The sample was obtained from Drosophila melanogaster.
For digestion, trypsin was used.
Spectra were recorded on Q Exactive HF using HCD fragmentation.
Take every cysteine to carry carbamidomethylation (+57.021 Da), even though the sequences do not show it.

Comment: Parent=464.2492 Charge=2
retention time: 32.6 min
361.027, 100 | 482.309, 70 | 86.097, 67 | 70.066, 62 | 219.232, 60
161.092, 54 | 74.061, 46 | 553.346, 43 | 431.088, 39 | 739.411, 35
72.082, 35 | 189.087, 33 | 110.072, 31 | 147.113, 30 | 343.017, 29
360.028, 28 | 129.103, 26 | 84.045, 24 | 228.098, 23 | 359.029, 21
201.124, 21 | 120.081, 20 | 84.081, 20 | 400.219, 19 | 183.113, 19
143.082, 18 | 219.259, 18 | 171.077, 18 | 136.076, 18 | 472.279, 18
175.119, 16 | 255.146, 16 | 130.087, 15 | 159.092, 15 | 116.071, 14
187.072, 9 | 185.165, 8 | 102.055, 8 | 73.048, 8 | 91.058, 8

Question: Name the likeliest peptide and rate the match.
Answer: TSGEAPLPR
Chance of being right: 99%
Next best: none

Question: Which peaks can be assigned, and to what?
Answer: 175.12 (y(1) +R); 482.31 (y(4) +PLP); 553.35 (y(5) +A); 739.41 (y(7) +GE); 189.09 (b(2) +TS); 255.15 (y(2)-NH3); 171.08 (b(2)-H2O); 228.10 (b(3)-H2O); 74.06 (a(1)); 161.09 (a(2)); 187.07 (GE internal); 70.07 (immonium P); 84.05 (immonium E-H2O); 86.10 (immonium L/I); 102.06 (immonium E)